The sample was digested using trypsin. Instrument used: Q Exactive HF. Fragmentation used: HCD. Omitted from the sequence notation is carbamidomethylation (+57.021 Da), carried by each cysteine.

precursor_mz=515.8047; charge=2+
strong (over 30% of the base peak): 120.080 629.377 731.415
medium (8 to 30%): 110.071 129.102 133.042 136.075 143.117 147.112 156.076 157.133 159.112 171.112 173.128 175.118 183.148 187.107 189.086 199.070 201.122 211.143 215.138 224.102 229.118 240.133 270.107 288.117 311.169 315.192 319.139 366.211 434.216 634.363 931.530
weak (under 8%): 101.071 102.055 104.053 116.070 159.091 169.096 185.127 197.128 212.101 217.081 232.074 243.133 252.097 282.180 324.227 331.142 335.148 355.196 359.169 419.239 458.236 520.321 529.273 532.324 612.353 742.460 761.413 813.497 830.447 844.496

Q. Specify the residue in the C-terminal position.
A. Arginine, symbol R.

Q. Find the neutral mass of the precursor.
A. Using (m/z − 1.00728) × 2, the mass is 1029.595 Da.

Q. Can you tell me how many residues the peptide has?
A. The peptide is 9 residues long.

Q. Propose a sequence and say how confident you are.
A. {"VSLPNFVVR": 0.99}

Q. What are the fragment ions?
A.
* 731.415 = y6
* 120.080 = immonium F
* 175.118 = y1
* 366.211 = y6++
* 187.107 = b2
* 931.530 = y8
* 634.363 = y5
* 159.112 = a2
* 520.321 = y4
* 169.096 = b2-H2O
* 844.496 = y7
* 282.180 = b3-H2O
* 359.169 = internal PNF
* 458.236 = internal PNFV